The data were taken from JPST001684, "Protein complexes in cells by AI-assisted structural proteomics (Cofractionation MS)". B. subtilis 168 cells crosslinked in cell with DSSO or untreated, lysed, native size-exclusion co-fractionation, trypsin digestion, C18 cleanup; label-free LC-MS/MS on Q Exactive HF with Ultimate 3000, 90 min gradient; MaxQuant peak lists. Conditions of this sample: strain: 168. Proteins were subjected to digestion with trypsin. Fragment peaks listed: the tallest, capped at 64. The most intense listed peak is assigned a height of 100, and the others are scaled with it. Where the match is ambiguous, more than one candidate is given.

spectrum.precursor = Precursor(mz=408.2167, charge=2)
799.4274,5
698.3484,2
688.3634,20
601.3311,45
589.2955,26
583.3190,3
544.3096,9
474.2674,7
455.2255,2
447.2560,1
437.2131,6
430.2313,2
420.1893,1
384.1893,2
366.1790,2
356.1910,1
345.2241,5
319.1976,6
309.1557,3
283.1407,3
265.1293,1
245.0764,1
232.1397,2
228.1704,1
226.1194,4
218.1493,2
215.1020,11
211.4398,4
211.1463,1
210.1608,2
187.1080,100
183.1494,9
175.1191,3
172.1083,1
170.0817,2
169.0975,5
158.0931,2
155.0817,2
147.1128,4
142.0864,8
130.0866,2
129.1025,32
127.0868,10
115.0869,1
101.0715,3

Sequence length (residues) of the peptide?
Number of residues: 8.

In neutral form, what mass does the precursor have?
It comes to 814.419 Da, via (m/z − 1.00728) × 2.

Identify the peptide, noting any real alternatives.
DVGPQTAK
Posterior probability: 99%
Runners-up: none

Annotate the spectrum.
101.0715 immonium Q, 127.0868 int(GP-CO), 129.1025 y1-H2O, 130.0866 y1-NH3, 147.1128 y1, 155.0817 int(GP), 187.1080 a2, 215.1020 b2, 218.1493 y2, 226.1194 int(PQ), 283.1407 int(GPQ), 319.1976 y3, 384.1893 int(GPQT), 430.2313 y4-NH3, 447.2560 y4, 544.3096 y5, 583.3190 y6-H2O, 601.3311 y6